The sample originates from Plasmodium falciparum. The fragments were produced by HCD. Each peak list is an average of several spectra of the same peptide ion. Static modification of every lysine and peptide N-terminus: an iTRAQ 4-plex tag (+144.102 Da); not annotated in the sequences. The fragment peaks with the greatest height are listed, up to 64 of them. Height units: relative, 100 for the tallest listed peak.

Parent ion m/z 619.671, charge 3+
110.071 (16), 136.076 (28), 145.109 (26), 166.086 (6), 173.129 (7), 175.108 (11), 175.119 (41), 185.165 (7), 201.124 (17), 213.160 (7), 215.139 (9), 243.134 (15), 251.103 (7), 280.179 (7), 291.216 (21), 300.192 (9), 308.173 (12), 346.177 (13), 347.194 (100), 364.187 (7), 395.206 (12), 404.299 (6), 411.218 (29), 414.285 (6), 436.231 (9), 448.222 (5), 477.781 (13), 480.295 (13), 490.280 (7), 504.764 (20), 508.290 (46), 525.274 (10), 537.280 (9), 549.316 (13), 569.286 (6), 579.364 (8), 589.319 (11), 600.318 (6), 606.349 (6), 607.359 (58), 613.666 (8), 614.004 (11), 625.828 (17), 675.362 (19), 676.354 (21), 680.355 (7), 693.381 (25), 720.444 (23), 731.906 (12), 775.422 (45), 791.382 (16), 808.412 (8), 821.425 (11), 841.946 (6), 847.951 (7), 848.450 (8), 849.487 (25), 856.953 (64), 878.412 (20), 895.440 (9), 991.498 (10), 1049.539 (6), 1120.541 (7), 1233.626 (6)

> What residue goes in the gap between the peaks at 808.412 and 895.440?
That is a gap of 87.028, so it matches serine (S) (residue mass 87.032).

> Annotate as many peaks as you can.
175.119  y(1)+
606.349  y(5)+
693.381  y(6)+
347.194  y(6)++
808.412  y(7)+
895.440  y(8)+
448.222  y(8)++
504.764  y(9)++
569.286  y(10)++
625.828  y(11)++
675.362  y(12)++
731.906  y(13)++
775.422  y(14)++
308.173  b(1)+
395.206  b(2)+
508.290  b(3)+
607.359  b(4)+
720.444  b(5)+
849.487  b(6)+
841.946  b(14)++
589.319  y(5)-NH3+
676.354  y(6)-NH3+
791.382  y(7)-NH3+
878.412  y(8)-NH3+
991.498  y(9)-NH3+
1120.541  y(10)-NH3+
490.280  b(3)-H2O+
280.179  a(1)+
480.295  a(3)+
579.364  a(4)+
613.666  parent-H2O+++
614.004  parent-NH3+++
173.129  internal SL-CO
185.165  internal LV-CO
201.124  internal SL
213.160  internal LV
215.139  internal LE-CO
243.134  internal LE
300.192  internal SLV
136.076  imm(Y)
145.109  intact tag

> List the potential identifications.
YSLVLELSDSGAFRR - 0.99

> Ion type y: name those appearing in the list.
y1, y5, y6, y7, y8, y9, y10, y11, y12, y13 and y14.

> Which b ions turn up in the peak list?
b1, b2, b3, b4, b5, b6 and b14.